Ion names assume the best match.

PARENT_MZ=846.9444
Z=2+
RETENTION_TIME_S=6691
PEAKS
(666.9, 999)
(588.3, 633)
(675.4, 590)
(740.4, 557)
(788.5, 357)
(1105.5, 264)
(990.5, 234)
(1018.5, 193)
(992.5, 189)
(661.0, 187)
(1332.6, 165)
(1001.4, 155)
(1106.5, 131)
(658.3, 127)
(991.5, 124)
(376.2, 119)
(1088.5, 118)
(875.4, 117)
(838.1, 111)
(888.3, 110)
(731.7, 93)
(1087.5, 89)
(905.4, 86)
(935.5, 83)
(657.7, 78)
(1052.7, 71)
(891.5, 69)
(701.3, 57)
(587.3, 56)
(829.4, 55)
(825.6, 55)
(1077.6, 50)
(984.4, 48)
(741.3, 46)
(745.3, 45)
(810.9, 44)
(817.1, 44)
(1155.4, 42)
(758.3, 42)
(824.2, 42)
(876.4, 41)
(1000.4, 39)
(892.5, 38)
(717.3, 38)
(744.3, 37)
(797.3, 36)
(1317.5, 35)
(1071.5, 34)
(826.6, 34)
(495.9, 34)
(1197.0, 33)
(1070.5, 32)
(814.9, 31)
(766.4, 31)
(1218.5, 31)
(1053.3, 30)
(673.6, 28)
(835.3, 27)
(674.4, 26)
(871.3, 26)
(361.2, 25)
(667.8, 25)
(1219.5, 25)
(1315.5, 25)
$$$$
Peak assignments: y1+ = 376.2, y3+ = 588.3, y4+ = 675.4, y5+ = 788.5, y6+ = 935.5, y7+ = 992.5, y10+ = 1332.6, y10++ = 666.9, b3+ = 361.2, b5+ = 587.3, b6+ = 701.3, b7+ = 758.3, b8+ = 905.4, b9+ = 1018.5, b10+ = 1105.5, b12+ = 1317.5, y4-NH3+ = 658.3, b8-NH3+ = 888.3, b9-NH3+ = 1001.4, b10-H2O+ = 1087.5, b10-NH3+ = 1088.5, a9+ = 990.5, a10+ = 1077.6, y11++ or b7-H2O+ = 740.4, parent-H2O++ = 838.1
Likeliest peptide: VNFPENGFLSPDK[+229.1629] (prob. 99%)
PTMs: a TMT 6/10/11-plex tag on K13
Chemical formula: C75[13C]4H118N17[15N]O23
Monoisotopic mass: 1691.8722 Da
Precursor mass error: +1.2 ppm
Intensity explained: 73%
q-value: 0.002
Measured neutral mass: 1691.874 Da
Residues the ladder does not order: V1-F3, P4-E5, P11-D12

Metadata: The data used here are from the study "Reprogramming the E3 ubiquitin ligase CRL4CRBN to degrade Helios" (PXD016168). The sample originates from Homo sapiens. Proteins were cut into peptides with trypsin. Instrument: Orbitrap Fusion Lumos, CID. Fragment tolerance: 0.5 m/z.